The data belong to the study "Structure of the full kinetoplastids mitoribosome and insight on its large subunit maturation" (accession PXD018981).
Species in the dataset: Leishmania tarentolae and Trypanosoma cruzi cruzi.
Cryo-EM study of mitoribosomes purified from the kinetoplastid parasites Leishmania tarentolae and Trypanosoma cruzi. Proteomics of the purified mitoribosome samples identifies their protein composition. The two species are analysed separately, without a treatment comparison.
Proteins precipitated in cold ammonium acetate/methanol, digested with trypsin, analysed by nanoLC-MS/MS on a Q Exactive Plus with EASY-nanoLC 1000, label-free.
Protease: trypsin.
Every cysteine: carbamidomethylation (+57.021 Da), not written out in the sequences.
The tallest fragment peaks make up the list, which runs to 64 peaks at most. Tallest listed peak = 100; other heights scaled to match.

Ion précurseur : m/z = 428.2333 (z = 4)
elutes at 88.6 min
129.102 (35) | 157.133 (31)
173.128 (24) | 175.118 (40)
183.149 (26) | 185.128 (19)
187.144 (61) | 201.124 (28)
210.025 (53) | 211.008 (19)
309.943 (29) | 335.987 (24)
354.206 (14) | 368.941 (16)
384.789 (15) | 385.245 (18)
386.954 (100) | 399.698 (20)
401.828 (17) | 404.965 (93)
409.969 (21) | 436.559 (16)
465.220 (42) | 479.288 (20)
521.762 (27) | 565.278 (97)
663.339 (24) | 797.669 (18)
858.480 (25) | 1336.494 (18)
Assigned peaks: y1 +R (175.118); y7^2 (399.698); y8^2 +M (465.220); y9^2 +L (521.762); y10^2 +S (565.278); y12^2 +PV (663.339); b2 +AL (185.128); b4 +VT (385.245); a2 (157.133)
Call: ALVTPVSLMSARN(+0.98)GHR
Confidence: 80%
Measured neutral mass: 1708.904 Da